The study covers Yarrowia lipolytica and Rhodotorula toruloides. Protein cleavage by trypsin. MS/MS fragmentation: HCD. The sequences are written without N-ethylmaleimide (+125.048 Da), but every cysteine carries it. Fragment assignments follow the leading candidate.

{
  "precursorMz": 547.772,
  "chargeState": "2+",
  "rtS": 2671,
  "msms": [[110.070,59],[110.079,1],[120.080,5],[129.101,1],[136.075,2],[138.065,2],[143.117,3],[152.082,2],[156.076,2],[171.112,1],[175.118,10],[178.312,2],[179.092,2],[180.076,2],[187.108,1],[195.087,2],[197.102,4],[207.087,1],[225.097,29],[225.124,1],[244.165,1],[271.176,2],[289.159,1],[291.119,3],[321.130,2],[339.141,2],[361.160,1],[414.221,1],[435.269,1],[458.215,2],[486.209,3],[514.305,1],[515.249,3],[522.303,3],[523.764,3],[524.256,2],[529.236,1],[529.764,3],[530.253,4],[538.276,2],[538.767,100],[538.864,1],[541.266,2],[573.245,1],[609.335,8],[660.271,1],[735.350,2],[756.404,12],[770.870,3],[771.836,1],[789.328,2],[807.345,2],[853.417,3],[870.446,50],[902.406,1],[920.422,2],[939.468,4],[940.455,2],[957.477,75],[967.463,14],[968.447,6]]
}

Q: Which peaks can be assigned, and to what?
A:
- 175.118: y1
- 435.269: y3
- 522.303: y4
- 609.335: y5
- 756.404: y6
- 870.446: y7
- 957.477: y8
- 225.097: b2
- 339.141: b3
- 486.209: b4
- 573.245: b5
- 660.271: b6
- 807.345: b7
- 920.422: b8
- 271.176: y2-NH3
- 853.417: y7-NH3
- 939.468: y8-H2O
- 940.455: y8-NH3
- 207.087: b2-H2O
- 321.130: b3-H2O
- 789.328: b7-H2O
- 902.406: b8-H2O
- 197.102: a2
- 458.215: a4
- 538.767: prec-H2O(2+)
- 110.070: immonium H
- 120.080: immonium F

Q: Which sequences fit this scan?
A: HSNFSSFLR (99%)